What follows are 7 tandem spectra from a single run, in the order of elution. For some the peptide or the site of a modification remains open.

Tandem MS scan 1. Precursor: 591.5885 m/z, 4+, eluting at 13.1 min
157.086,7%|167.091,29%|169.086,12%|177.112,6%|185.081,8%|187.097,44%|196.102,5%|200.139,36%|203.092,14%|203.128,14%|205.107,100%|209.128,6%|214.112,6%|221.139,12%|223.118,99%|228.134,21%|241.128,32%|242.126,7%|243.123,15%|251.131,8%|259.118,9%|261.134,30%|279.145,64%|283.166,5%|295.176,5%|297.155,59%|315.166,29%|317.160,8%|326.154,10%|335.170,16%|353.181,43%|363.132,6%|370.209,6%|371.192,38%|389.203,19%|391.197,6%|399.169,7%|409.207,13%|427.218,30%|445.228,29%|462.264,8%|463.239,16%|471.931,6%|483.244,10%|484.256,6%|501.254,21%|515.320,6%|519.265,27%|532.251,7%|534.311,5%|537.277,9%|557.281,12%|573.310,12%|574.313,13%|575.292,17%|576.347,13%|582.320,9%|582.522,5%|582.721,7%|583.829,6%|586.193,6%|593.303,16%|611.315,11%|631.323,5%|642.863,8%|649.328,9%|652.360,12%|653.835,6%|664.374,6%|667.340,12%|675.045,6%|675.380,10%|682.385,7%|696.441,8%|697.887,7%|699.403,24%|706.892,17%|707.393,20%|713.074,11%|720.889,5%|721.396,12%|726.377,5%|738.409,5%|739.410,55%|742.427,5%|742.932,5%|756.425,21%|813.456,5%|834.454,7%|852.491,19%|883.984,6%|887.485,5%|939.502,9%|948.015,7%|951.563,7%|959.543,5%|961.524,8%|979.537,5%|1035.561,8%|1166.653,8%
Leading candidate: [Carbamidomethyl]-GLIKQVVQHHSQVIYTRATK
Probability: 60%
Ion assignments: 200.139 is a2, 228.134 is b2, 370.209 is y6 2+, 576.347 is y5, 583.829 is y10 2+, 642.863 is b11 2+, 652.360 is y11 2+, 675.045 is y17 3+, 675.380 is y17 3+ iso1, 682.385 is b17 3+, 696.441 is b6, 697.887 is b12-H2O 2+, 706.892 is b12 2+, 707.393 is b12 2+ iso1, 720.889 is y12 2+, 721.396 is y6-H2O, 739.410 is y6, 756.425 is b13 2+, 834.454 is y14 2+, 852.491 is y7, 883.984 is y15 2+, 939.502 is y16-NH3 2+, 948.015 is y16 2+, 951.563 is y8, 1166.653 is y10

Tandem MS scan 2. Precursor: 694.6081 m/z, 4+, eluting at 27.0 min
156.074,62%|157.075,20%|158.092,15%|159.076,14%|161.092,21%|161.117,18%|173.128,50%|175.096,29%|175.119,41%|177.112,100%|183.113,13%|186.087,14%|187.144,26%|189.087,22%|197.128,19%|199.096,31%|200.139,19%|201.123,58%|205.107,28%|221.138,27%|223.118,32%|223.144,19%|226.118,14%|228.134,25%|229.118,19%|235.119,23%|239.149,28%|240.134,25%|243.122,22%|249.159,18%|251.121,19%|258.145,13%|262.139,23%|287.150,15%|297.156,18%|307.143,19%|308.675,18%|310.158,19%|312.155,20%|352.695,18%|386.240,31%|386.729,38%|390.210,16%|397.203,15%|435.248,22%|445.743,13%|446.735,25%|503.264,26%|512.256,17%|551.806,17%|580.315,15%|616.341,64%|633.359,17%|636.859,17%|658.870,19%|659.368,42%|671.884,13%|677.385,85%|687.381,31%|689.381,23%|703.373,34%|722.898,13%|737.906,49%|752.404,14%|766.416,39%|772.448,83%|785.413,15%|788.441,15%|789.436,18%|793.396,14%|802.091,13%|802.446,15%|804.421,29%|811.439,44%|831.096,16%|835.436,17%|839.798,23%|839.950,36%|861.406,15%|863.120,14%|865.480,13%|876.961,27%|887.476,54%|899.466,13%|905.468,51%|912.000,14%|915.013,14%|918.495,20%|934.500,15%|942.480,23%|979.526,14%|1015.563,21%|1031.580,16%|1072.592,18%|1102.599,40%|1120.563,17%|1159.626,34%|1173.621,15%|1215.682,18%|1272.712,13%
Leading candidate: STPH[Carbamidomethyl]GKQVMMFSATLSKDIRPVC[Carbamidomethyl]K
Probability: 35%
Competing matches: STPHGK[Carbamidomethyl]QVMMFSATLSKDIRPVC[Carbamidomethyl]K (25%); [Carbamidomethyl]-STPHGKQVMMFSATLSKDIRPVC[Carbamidomethyl]K (5%)
Ion assignments under the best match: 161.092 is a2, 189.087 is b2, 258.145 is a3, 307.143 is y2, 386.729 is y6 2+, 397.203 is b7 2+, 446.735 is b8 2+, 503.264 is y4, 512.256 is b9 2+, 551.806 is y9 2+, 658.870 is y11 2+, 659.368 is y5, 737.906 is y13 2+, 772.448 is y6, 793.396 is b7, 811.439 is y14 2+, 863.120 is y22 3+, 876.961 is y15 2+, 887.476 is y7, 942.480 is y16 2+, 1015.563 is y8, 1102.599 is y9, 1215.682 is y10

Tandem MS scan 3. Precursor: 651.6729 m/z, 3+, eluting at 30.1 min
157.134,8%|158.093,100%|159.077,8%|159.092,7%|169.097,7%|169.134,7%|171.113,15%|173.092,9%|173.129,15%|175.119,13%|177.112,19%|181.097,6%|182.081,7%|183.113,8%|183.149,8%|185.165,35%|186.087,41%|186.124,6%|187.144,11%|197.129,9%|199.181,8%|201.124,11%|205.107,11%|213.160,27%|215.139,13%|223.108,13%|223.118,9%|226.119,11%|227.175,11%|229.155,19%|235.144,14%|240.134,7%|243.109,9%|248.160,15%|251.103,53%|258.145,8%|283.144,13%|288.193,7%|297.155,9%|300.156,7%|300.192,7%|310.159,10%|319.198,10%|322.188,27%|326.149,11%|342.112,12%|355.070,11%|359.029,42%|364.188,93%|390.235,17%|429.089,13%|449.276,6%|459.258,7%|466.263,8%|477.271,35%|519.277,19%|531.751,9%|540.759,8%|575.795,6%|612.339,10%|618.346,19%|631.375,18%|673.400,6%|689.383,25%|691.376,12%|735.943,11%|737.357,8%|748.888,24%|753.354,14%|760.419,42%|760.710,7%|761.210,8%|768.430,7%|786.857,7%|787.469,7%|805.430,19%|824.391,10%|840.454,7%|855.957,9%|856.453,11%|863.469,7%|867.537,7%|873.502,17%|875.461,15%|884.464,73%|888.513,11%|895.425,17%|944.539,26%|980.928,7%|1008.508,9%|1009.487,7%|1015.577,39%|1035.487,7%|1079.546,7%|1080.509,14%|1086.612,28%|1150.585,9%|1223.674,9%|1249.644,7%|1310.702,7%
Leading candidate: [Carbamidomethyl]-GAGTIDASHAAAIAAVEAATK
Probability: 65%
Ion assignments: 158.093 is a2, 159.077 is int GT, 171.113 is int AV, 173.092 is int AT, 186.087 is b2, 187.144 is int TI-CO, 197.129 is int TI-H2O, 215.139 is int TI, 243.109 is b3, 248.160 is y2, 300.156 is int IDA, 319.198 is y3, 326.149 is b4-H2O, 390.235 is y4, 519.277 is y5, 531.751 is b12-H2O 2+, 540.759 is b12 2+, 612.339 is y13 2+, 618.346 is y6, 689.383 is y7, 691.376 is y15 2+, 748.888 is y16 2+, 760.419 is y8, 805.430 is y17 2+, 855.957 is y18 2+, 856.453 is y18 2+ iso1, 873.502 is y9, 875.461 is y19-H2O 2+, 884.464 is y19 2+, 944.539 is y10, 1015.577 is y11, 1080.509 is b12, 1086.612 is y12, 1223.674 is y13, 1310.702 is y14

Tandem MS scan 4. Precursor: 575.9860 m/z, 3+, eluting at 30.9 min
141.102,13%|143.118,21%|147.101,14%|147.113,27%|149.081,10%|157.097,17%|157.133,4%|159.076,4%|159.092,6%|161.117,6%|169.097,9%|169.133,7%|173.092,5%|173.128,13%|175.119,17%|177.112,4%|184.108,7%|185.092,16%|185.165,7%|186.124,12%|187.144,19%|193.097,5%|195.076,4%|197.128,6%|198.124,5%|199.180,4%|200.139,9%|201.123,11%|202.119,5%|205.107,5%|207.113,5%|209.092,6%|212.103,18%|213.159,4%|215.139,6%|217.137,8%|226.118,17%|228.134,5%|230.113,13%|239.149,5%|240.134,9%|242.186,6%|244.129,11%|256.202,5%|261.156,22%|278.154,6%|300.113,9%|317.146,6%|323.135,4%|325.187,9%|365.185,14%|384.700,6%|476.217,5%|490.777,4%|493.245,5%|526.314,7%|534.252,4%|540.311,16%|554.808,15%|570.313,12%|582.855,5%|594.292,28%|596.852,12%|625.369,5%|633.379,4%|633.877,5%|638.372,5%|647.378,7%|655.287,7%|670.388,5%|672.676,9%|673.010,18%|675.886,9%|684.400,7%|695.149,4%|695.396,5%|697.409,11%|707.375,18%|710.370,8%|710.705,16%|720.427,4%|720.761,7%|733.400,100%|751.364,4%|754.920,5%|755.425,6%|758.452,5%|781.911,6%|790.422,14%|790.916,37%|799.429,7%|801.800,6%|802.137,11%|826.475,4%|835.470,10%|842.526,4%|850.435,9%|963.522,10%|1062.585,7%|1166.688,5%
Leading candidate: C[Pyro-carbamidomethyl]RAAGIRVIVITGDNK
Probability: 70%
Ion assignments: 147.113 is y1, 244.129 is y2-NH3, 261.156 is y2, 300.113 is b2, 384.700 is b7 2+, 490.777 is b9 2+, 534.252 is y5, 540.311 is b10 2+, 570.313 is prec-NH3 3+, 596.852 is b11 2+, 633.877 is y12-H2O 2+, 638.372 is b12-H2O 2+, 647.378 is b12 2+, 675.886 is b13 2+, 733.400 is b14 2+, 751.364 is b7-NH3, 781.911 is b15-NH3 2+, 790.422 is b15 2+, 850.435 is b8-NH3, 963.522 is b9-NH3, 1062.585 is b10-NH3

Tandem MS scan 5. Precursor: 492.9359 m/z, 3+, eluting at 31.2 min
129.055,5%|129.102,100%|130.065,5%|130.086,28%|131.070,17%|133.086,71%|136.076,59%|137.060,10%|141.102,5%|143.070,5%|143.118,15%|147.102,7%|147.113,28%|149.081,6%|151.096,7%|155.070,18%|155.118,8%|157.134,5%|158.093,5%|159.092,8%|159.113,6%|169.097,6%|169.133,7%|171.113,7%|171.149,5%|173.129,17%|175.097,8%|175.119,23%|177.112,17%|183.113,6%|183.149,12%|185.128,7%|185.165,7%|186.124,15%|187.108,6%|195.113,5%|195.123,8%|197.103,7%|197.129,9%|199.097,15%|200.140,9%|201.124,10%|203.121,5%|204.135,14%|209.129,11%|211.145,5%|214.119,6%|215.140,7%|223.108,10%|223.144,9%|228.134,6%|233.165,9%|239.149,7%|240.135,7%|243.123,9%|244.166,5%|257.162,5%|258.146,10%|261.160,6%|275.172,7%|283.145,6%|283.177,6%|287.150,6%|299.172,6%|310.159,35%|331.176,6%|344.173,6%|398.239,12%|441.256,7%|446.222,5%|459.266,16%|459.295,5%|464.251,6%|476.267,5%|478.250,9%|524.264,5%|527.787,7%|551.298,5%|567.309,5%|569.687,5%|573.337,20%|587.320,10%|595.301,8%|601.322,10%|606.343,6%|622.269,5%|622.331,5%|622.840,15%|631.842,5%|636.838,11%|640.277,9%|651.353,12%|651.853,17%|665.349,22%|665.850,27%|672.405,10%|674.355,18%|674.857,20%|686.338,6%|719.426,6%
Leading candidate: GRFYAFGRVFAGK at M+1
Probability: 99%
PTMs: none
Formula: C71H102N20O15
Backbone bonds with an ion: 8 of 12
Protein: Eukaryotic translation elongation factor 2 (eEF2, P13060)
Location: 394-406
Species: Drosophila melanogaster
Ion assignments: 129.102 is y1-H2O, 130.086 is y1-NH3, 136.076 is immonium Y, 147.113 is y1, 186.124 is y2-H2O, 187.108 is y2-NH3, 197.103 is b2-NH3, 204.135 is y2, 257.162 is y3-H2O, 258.146 is y3-NH3, 261.160 is y5 2+, 275.172 is y3, 344.173 is b3-NH3, 441.256 is y8 2+, 478.250 is b8 2+, 524.264 is b4, 527.787 is b9 2+, 567.309 is a5, 595.301 is b5, 601.322 is b10 2+, 631.842 is y11 2+, 636.838 is b11 2+, 665.349 is b12 2+, 665.850 is b12 2+ iso1

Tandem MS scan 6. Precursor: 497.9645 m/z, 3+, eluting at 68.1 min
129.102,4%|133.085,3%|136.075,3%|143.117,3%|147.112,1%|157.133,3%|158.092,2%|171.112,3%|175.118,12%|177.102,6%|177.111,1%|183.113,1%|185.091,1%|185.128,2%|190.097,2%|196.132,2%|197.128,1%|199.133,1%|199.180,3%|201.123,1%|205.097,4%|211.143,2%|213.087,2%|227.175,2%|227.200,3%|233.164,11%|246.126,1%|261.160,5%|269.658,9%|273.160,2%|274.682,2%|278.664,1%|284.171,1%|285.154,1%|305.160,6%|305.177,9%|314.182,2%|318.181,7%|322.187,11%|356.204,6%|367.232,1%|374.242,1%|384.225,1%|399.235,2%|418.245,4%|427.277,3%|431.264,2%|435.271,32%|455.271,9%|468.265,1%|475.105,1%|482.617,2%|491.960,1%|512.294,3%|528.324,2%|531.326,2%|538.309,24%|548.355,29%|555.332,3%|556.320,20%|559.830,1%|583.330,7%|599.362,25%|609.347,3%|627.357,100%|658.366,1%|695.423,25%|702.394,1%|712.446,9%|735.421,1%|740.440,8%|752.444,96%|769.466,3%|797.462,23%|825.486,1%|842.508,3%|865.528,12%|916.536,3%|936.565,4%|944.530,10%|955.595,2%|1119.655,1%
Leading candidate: [Carbamidomethyl]-RAAVTAIGFILFR
Probability: 65%
Ion assignments: 143.117 is int AV-CO, 157.133 is int AI-CO, 158.092 is y1-NH3, 171.112 is int AV, 175.118 is y1, 177.102 is int GF-CO, 183.113 is int VT-H2O, 185.128 is int AI, 199.180 is int IL-CO, 201.123 is int VT, 205.097 is int GF, 227.175 is int IL, 233.164 is int FI-CO, 261.160 is int FI, 269.658 is b5-H2O 2+, 274.682 is y4 2+, 278.664 is b5 2+, 305.160 is y2-NH3, 305.177 is b6-H2O 2+, 314.182 is b6 2+, 318.181 is int IGF, 322.187 is y2, 356.204 is b3, 374.242 is int FIL, 399.235 is b8 2+, 418.245 is y3-NH3, 427.277 is a4, 431.264 is int IGFI, 435.271 is y3, 455.271 is b4, 491.960 is prec-H2O 3+, 528.324 is a5, 531.326 is y4-NH3, 538.309 is b5-H2O, 548.355 is y4, 556.320 is b5, 599.362 is a6, 609.347 is b6-H2O, 627.357 is b6, 695.423 is y5, 712.446 is a7, 735.421 is y6-NH3, 740.440 is b7, 752.444 is y6, 769.466 is a8, 797.462 is b8, 865.528 is y7, 916.536 is a9, 936.565 is y8, 944.530 is b9, 1119.655 is y10-NH3

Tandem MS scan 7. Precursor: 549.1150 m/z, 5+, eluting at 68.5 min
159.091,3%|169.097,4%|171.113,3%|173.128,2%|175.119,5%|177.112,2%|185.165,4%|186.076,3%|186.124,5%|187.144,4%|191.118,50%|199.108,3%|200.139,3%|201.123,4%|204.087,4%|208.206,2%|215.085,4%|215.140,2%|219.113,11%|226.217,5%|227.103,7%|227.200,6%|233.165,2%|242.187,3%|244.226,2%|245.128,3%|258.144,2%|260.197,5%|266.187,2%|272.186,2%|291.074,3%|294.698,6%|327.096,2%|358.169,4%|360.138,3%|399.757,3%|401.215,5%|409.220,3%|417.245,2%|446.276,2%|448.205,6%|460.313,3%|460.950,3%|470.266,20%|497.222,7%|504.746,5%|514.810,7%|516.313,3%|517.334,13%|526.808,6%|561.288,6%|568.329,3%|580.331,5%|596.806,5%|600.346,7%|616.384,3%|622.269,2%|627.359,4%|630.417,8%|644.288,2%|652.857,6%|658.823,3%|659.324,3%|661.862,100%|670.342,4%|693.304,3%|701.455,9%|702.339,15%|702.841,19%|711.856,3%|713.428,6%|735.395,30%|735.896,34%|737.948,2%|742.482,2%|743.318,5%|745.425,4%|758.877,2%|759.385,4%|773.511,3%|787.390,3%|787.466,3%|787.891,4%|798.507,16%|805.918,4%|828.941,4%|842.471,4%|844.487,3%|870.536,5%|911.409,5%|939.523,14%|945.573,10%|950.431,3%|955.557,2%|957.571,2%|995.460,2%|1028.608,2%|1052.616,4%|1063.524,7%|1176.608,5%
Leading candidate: GIK[Carbamidomethyl]FLEVIKPFC[Carbamidomethyl]SILPEIAKPER
Probability: 20%
Competing matches: [Carbamidomethyl]-GIKFLEVIKPFC[Carbamidomethyl]SILPEIAKPER (10%)
Ion assignments under the best match: 171.113 is b2, 175.119 is y1, 401.215 is y3, 470.266 is y8 2+, 526.808 is y9 2+, 600.346 is y5, 616.384 is b5, 713.428 is y6, 745.425 is b6, 828.941 is y14 2+, 842.471 is y7, 844.487 is b7, 939.523 is y8, 957.571 is b8, 1052.616 is y9

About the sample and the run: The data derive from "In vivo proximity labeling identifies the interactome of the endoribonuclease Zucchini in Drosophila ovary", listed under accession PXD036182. Derived from Drosophila melanogaster. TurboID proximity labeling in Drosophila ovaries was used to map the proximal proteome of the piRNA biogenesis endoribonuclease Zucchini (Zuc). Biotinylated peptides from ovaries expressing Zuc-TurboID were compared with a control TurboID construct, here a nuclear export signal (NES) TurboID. The protease used was trypsin. The instrument in this experiment was Orbitrap Eclipse; ions were fragmented by HCD.